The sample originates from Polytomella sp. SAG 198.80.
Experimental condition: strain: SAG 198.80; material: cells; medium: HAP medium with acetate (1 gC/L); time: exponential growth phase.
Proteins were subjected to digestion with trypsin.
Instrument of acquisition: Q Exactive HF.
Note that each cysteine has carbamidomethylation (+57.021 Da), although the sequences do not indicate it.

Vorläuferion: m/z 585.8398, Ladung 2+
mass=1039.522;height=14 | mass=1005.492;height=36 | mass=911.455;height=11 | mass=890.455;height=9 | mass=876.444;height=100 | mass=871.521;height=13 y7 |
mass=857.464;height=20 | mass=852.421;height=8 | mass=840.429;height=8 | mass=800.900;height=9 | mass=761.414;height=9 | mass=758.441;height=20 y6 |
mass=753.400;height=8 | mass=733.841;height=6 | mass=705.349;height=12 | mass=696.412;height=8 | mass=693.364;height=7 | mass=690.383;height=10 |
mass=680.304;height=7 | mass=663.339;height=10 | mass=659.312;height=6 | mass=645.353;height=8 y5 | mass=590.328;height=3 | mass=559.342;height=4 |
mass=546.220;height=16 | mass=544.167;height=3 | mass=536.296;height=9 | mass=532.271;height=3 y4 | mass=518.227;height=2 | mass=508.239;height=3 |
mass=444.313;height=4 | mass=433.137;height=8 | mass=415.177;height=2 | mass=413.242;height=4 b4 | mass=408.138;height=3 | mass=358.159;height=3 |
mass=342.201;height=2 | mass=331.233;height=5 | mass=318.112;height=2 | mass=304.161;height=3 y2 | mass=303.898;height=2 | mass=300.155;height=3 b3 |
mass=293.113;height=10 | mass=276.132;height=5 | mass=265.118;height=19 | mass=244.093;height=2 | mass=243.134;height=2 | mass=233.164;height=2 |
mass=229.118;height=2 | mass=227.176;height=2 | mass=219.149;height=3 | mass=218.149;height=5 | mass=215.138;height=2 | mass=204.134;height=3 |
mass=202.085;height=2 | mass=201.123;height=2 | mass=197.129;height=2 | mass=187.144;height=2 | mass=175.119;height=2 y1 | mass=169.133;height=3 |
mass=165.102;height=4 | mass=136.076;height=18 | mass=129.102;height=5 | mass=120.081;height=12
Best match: ADLLLLLDER
Assignment confidence: 90%
PTMs: none
Theoretical neutral mass: 1169.6656 Da
Intensity explained: 11%
Bonds covered: 6 of 9
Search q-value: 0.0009
Protein match: Beta-catenin-like protein 1 N-terminal domain-containing protein (PPAR00522_LOCUS13382, A0A7S0YIJ0)
Neutral mass: 1169.665 Da
Residues the ladder does not order: A1-L3, L7-D8